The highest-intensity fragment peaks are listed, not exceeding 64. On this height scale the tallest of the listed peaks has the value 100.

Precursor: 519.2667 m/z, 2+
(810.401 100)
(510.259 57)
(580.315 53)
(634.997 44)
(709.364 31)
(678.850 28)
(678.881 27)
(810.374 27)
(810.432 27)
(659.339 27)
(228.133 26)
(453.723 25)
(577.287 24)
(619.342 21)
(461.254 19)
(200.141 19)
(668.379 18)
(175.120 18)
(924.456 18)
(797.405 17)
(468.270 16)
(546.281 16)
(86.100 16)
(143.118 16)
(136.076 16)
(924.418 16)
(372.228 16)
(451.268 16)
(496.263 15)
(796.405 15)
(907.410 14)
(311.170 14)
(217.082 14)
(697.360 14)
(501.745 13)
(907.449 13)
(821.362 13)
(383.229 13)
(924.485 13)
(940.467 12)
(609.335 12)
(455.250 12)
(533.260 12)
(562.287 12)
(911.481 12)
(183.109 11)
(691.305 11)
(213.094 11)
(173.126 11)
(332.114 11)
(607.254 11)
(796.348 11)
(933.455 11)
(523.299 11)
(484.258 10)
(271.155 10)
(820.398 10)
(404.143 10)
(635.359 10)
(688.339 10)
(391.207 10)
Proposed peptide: LNTEEYLR
Match confidence: 0.99
Next best: none
Modified residues: none
Calculated monoisotopic mass: 1036.5189 Da
Precursor error: -0.1 ppm
Intensity explained: 36%
Bond coverage: 6 of 7
Organism: Homo sapiens
Precursor neutral mass: 1036.519 Da
Order not fixed by the main ion series: Y6-L7
Fragment matches: 810.401 -> y6 | 510.259 -> precursor-H2O++ | 580.315 -> y4 | 709.364 -> y5 | 228.133 -> b2 | 453.723 -> y7-H2O++ | 200.141 -> a2 | 175.120 -> y1 | 924.456 -> y7 | 136.076 -> immonium Y | 451.268 -> y3 | 907.410 -> y7-NH3 | 311.170 -> b3-H2O | 562.287 -> y4-H2O

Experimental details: Organism(s): Homo sapiens. The sample: strain: 414C2 induced pluripotent stem cell line; material: cells. Protease: trypsin. Instrument of acquisition: TripleTOF 5600.